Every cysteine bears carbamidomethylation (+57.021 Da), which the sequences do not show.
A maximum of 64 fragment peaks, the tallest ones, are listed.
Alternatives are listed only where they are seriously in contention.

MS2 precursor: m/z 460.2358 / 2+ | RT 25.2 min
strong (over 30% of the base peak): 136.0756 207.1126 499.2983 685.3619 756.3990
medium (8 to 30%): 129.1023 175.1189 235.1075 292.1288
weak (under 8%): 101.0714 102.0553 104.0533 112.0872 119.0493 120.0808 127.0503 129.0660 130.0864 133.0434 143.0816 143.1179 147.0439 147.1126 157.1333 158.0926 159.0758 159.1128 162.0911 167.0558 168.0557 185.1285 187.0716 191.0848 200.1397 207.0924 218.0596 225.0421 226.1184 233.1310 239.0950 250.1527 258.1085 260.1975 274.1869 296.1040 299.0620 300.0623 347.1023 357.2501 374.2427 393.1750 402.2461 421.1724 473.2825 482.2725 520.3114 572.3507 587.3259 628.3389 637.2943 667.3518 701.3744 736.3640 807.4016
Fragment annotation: immonium Q at 101.0714; immonium E at 102.0553; immonium R-NH3 at 112.0872; internal AG at 129.0660; immonium Y at 136.0756; y1-NH3 at 158.0926; internal GE-CO at 159.0758; y1 at 175.1189; internal GE at 187.0716; a2 at 207.1126; internal PQ at 226.1184; b2 at 235.1075; y4++ at 250.1527; internal AGE at 258.1085; y2 at 274.1869; b3 at 292.1288; a4 at 393.1750; y3 at 402.2461; b4 at 421.1724; y4-NH3 at 482.2725; y4 at 499.2983; y5 at 628.3389; y6-H2O at 667.3518; y6 at 685.3619; y7 at 756.3990
ID: YAGEPQVR
ID confidence: very strong
Not ruled out: nothing close
PTMs: none | Elemental formula: C40H62N12O13 | Calculated monoisotopic mass: 918.4559 Da | Error: +1.2 ppm | Matched intensity: 80% | Cleavages seen: 7 of 7 | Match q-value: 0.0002 | Protein match: Uncharacterized protein (AXG93_1881s1240, A0A176W5B2) | Protein positions: 1450-1457 | Taxon: Marchantia polymorpha | Order taken from the database: none

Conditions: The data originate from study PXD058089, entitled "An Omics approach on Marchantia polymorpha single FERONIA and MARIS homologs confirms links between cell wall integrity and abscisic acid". Sampled organism(s): Marchantia polymorpha. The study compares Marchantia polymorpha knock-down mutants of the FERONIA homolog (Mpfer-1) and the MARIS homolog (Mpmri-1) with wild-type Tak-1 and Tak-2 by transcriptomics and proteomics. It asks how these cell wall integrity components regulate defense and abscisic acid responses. Recorded for this sample: run type: fraction series; material: thallus with rhizoids; pooled conditions: Tak-1, Tak-2, Mpfer-1, Mpmri-1; extract: strong cation exchange fractionation; fraction: SCX fraction 6. Protein digestion was performed with trypsin. Setup: Q Exactive Plus, HCD.